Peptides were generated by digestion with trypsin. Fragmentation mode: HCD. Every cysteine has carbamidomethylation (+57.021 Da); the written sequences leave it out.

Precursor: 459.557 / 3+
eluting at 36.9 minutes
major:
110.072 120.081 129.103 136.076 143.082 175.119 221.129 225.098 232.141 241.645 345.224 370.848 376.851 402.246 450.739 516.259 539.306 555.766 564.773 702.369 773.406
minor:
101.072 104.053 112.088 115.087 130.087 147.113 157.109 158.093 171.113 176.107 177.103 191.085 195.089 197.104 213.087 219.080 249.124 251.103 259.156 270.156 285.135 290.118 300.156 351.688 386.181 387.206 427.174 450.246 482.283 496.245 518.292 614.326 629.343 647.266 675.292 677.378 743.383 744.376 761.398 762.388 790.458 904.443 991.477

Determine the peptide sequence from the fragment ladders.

Taking the precursor at m/z 459.557 with its charge of 3+, we get a neutral mass of 1375.649 Da.

Here is the y series, read from the C-terminus and starting from water plus a proton (19.018):
y1 175.119: +156.101 = R
y2 232.141: +57.022 = G
y3 345.224: +113.083 = L/I
y4 482.283: +137.059 = H
y5 539.306: +57.023 = G
y6 702.369: +163.063 = Y
y7 773.406: +71.037 = A
y8 904.443: +131.037 = M
y9 991.477: +87.034 = S
Interval from the last y ion to the full peptide (MH+): 385.18 = residues left unassigned

b series, reading in from the N-terminus, initial value a proton (1.007):
b2 249.124: +248.117 = possibly F + T
b3 386.181: +137.057 = H
b(n) 675.292: +289.111 = residues left unassigned

So far the sequence reads <gap 248.117>HSMAYGHLGR, with masses in place of the unread parts. I and L are not distinguished.

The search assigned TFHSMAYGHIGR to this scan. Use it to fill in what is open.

248.117: TF, 248.116 by calculation
Whole peptide: calculated 1375.646 Da, measured 1375.649.

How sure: secure
Ions assigned: 175.12 (y1), 232.14 (y2), 345.22 (y3), 482.28 (y4), 241.65 (y4++), 539.31 (y5), 270.16 (y5++), 702.37 (y6), 351.69 (y6++), 773.41 (y7), 387.21 (y7++), 904.44 (y8), 991.48 (y9), 496.25 (y9++), 564.77 (y10++), 376.85 (y10+++), 249.12 (b2), 386.18 (b3), 675.29 (b6), 157.11 (y1-H2O), 158.09 (y1-NH3), 555.77 (y10-H2O++), 221.13 (a2), 171.11 (int(IG)), 191.09 (int(SM-CO)), 195.09 (int(GH)), 197.10 (int(HS-CO)), 219.08 (int(SM)), 225.10 (int(HS)), 285.14 (int(FH)), 290.12 (int(SMA)), 427.17 (int(HSMA)), 104.05 (imm M), 110.07 (imm H), 112.09 (imm R-NH3), 120.08 (imm F), 136.08 (imm Y)